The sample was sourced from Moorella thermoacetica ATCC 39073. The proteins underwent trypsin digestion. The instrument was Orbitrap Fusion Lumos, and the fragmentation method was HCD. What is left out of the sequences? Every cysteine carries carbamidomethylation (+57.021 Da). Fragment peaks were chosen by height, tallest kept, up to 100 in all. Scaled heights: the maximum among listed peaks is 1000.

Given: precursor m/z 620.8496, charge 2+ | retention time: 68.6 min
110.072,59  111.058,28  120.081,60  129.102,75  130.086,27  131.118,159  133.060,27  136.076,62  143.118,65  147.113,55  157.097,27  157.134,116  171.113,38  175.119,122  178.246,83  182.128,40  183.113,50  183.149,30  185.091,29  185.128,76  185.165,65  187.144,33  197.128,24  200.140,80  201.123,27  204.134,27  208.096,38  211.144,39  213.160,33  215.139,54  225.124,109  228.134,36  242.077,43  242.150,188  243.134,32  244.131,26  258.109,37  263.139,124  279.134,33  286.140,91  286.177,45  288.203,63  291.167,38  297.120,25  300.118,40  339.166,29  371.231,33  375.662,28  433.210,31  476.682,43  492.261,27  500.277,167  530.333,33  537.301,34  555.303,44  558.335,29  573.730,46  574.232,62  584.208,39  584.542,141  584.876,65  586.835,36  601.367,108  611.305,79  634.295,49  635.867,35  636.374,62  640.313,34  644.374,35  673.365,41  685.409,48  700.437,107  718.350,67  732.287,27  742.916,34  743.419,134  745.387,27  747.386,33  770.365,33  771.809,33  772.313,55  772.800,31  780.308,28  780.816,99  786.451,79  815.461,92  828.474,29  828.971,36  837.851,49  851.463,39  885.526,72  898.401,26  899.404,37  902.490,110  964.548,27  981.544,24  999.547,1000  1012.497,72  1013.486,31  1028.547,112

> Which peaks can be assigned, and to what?
999.547 [y9], 242.150 [b2], 500.277 [y9²⁺], 175.119 [y1], 902.490 [y8], 225.124 [b2-NH3], 601.367 [y5], 700.437 [y6], 815.461 [y7], 286.140 [internal DVA], 288.203 [y2], 555.303 [y10-H2O²⁺], 300.118 [internal PSD], 530.333 [y4], 981.544 [y9-H2O]

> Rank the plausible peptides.
#1 LQPSDVALELR, confident